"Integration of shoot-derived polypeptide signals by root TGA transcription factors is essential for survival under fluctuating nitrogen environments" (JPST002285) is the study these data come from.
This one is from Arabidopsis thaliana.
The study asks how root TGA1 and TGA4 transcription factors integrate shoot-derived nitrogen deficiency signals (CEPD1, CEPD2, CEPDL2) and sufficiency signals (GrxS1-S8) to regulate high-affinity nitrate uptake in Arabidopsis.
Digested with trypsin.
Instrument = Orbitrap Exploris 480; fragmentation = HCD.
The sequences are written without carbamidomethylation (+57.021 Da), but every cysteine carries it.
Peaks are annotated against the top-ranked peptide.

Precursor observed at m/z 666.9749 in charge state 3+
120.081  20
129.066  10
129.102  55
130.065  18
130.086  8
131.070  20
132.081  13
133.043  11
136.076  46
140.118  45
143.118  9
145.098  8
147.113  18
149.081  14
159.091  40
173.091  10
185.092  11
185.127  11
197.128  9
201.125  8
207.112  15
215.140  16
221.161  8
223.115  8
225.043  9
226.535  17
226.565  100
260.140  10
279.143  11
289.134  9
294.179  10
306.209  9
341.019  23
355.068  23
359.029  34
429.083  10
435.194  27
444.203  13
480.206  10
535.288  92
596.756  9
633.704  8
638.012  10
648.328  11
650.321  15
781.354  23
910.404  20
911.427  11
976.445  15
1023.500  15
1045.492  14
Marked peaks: 147.11 -> y1 +K, 294.18 -> y2 +F, 535.29 -> y5 +PGS, 650.32 -> y6 +D, 781.35 -> y7 +M, 910.40 -> y8 +E, 1023.50 -> y9 +L, 289.13 -> b2 +CK, 976.45 -> b9, 129.10 -> y1-H2O, 130.09 -> y1-NH3, 911.43 -> y17-NH3²⁺, 444.20 -> b8-H2O²⁺, 480.21 -> b9-NH3²⁺, 133.04 -> a1, 120.08 -> Imm-F
Candidate: CKPTDTTTALEMDPGSFK
Assignment confidence: fairly high, 90%
PTMs: only the fixed ones
Formula: C84H135N21O31S2
Monoisotopic mass: 1997.9074 Da
Backbone bonds with an ion: 8 of 17
Neutral mass: 1997.903 Da